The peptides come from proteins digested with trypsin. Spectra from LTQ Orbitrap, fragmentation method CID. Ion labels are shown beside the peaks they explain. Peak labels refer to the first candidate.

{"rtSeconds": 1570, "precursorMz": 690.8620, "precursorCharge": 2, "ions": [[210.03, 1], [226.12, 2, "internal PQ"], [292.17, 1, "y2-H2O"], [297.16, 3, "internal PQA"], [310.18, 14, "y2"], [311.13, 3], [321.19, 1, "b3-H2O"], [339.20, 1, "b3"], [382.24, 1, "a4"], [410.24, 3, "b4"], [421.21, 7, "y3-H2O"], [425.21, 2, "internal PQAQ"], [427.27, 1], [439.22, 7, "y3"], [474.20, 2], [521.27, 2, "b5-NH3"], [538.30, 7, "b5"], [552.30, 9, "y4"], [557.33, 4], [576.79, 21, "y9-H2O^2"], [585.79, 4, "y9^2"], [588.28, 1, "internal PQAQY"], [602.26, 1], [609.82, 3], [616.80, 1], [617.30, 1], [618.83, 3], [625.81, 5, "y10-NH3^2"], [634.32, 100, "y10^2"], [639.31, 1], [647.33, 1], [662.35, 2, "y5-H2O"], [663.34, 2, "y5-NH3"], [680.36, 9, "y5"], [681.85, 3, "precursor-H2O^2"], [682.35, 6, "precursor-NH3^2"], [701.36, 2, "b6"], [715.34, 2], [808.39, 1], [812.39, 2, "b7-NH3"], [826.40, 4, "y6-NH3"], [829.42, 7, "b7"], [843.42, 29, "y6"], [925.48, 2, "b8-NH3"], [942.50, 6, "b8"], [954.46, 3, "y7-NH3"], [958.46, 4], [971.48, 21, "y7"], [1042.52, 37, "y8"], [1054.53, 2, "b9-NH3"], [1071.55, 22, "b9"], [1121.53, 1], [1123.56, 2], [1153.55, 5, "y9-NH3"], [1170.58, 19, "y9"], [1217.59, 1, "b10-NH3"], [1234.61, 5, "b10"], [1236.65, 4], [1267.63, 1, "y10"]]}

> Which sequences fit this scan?
LPQAQYQIEYK [secure]

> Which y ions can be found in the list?
y2, y3, y4, y5, y6, y7, y8, y9 and y10.

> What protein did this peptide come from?
Pyrimidine-nucleoside phosphorylase (pdp, Q99SC3), residues 329 to 339.

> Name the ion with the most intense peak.
Ion: y10^2. m/z: 634.32. Corresponds to the last 10 residues (PQAQYQIEYK), charge 2+.